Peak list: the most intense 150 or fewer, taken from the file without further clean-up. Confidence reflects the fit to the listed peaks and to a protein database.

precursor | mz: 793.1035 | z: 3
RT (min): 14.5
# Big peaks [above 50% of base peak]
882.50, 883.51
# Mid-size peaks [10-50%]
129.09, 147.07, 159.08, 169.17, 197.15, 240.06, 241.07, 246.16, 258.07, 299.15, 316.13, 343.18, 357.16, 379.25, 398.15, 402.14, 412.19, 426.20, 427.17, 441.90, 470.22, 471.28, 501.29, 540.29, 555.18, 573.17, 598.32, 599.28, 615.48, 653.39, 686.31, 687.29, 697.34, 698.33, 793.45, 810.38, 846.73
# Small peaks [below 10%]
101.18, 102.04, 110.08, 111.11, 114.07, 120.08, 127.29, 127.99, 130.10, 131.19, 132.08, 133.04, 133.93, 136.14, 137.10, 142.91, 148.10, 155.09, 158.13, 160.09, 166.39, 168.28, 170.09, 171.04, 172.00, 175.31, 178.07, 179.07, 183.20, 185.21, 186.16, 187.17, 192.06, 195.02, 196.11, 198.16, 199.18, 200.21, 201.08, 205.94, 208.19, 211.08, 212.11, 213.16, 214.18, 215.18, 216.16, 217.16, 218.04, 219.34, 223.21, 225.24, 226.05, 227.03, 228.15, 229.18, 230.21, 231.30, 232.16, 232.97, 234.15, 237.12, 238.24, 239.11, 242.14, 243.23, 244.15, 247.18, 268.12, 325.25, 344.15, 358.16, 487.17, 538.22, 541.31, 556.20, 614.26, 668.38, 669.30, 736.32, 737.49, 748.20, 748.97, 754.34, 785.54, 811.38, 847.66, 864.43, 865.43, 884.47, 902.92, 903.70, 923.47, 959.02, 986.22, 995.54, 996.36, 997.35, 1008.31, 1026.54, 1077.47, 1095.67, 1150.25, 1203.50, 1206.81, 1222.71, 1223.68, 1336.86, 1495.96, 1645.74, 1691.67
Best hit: EQWEIPVC[Carbamidomethyl]IQVIPVAGSKPVK (0.99)
Molecular formula: C109H177N27O30S | Mass error: +0.5 ppm | Observed mass: 2376.289 Da
Fragment matches:
147.07: y1
246.16: y2
343.18: y3
471.28: y4
615.48: y6
785.54: y8
882.50: y9
995.54: y10
258.07: b2
573.17: b4
129.09: y1-18
228.15: y2-18
325.25: y3-18
540.29: y5-18
598.32: y6-17
240.06: b2-18
426.20: b3-18
555.18: b4-18
102.04: a1
441.90: y9(2+) or b7(2+)
669.30: b5-17 or y7-17
686.31: b5 or y7
846.73: y16(2+) or b14(2+)
159.08: W immonium
599.28: y6-17 M+1
883.51: y9 M+1
996.36: y10 M+1

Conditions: Cleaved with trypsin. Instrument for these spectra: Orbitrap Fusion Lumos. Fragment m/z values are accurate only to about 0.5.